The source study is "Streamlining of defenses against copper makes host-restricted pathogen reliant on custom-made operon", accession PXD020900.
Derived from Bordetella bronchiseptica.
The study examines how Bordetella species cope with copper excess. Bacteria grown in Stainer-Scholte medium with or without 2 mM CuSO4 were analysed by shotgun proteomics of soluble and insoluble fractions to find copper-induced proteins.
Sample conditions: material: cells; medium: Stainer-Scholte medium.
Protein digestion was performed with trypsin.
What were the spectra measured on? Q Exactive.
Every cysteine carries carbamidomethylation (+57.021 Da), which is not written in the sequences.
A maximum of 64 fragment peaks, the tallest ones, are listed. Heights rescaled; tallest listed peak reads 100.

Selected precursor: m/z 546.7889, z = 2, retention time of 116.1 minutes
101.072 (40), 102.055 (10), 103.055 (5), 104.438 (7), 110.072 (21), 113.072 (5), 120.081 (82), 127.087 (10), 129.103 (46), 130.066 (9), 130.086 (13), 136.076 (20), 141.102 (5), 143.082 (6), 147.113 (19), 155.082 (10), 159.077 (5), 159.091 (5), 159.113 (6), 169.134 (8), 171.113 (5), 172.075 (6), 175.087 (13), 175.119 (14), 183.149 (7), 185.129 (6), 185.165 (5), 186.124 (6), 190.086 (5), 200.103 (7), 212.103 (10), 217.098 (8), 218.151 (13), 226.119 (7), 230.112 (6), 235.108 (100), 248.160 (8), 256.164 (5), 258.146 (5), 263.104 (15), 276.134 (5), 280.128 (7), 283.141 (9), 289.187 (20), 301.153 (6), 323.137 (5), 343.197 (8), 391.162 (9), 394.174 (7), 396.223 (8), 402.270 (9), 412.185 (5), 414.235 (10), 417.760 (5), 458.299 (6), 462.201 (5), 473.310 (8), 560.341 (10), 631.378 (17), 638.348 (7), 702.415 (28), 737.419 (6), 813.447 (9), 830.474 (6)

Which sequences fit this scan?
DFQAASALAAK
Certainty: 0.99

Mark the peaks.
101.07: imm Q, 120.08: imm F, 129.10: y1-18, 130.09: y1-17, 143.08: internal-AA, 147.11: y1, 159.08: internal-AS, 185.13: internal-AL, 200.10: internal-QA, 212.10: internal-AAS-18, 218.15: y2, 230.11: internal-AAS, 235.11: a2, 256.16: internal-ALA, 263.10: b2, 276.13: internal-FQ, 289.19: y3, 301.15: internal-AASA, 343.20: y8-17^2, 391.16: b3, 402.27: y4, 462.20: b4, 473.31: y5, 560.34: y6, 631.38: y7, 702.42: y8, 813.45: y9-17, 830.47: y9

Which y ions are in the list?
y1, y2, y3, y4, y5, y6, y7, y8 and y9.

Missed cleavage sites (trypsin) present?
No.